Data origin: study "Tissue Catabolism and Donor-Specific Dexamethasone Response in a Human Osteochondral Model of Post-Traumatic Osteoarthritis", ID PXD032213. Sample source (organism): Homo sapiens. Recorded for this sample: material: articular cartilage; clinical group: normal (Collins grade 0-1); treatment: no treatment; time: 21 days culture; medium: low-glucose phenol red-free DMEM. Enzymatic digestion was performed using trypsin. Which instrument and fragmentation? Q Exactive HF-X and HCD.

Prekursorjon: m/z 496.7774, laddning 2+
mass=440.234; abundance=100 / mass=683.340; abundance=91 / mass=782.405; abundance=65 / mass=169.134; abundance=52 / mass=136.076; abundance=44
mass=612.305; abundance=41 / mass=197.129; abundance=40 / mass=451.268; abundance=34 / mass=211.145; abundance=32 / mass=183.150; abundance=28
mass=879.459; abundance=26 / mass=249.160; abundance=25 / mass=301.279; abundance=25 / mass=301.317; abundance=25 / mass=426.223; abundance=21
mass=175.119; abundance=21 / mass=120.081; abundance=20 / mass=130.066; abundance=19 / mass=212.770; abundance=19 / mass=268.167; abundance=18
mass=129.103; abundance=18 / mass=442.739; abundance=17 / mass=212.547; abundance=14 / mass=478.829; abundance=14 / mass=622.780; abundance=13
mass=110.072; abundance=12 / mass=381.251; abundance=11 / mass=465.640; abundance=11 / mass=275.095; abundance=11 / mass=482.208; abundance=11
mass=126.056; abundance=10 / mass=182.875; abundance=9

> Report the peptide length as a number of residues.
Its length is 8 residues.

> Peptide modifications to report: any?
No.

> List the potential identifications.
LPVAWHNR (99%)

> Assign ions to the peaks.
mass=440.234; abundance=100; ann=y7++ / mass=683.340; abundance=91; ann=y5 / mass=782.405; abundance=65; ann=y6 / mass=169.134; abundance=52; ann=internal-PV-CO / mass=136.076; abundance=44; ann=?
mass=612.305; abundance=41; ann=y4 / mass=197.129; abundance=40; ann=internal-PV / mass=451.268; abundance=34; ann=? / mass=211.145; abundance=32; ann=b2 / mass=183.150; abundance=28; ann=a2
mass=879.459; abundance=26; ann=y7 / mass=249.160; abundance=25; ann=? / mass=301.279; abundance=25; ann=? / mass=301.317; abundance=25; ann=? / mass=426.223; abundance=21; ann=y3
mass=175.119; abundance=21; ann=y1 / mass=120.081; abundance=20; ann=? / mass=130.066; abundance=19; ann=? / mass=212.770; abundance=19; ann=? / mass=268.167; abundance=18; ann=internal-PVA
mass=129.103; abundance=18; ann=? / mass=442.739; abundance=17; ann=? / mass=212.547; abundance=14; ann=? / mass=478.829; abundance=14; ann=? / mass=622.780; abundance=13; ann=?
mass=110.072; abundance=12; ann=immonium H / mass=381.251; abundance=11; ann=b4 / mass=465.640; abundance=11; ann=? / mass=275.095; abundance=11; ann=? / mass=482.208; abundance=11; ann=?
mass=126.056; abundance=10; ann=? / mass=182.875; abundance=9; ann=?

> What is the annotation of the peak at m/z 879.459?
The ion observed at m/z 879.459 is y7. It represents the last 7 residues (PVAWHNR), charge 1+.

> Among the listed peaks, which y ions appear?
y1, y3, y4, y5, y6 and y7.

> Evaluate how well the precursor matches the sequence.
The error is +5.1 ppm relative to the theoretical m/z of 496.7749.

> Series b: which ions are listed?
b2 and b4.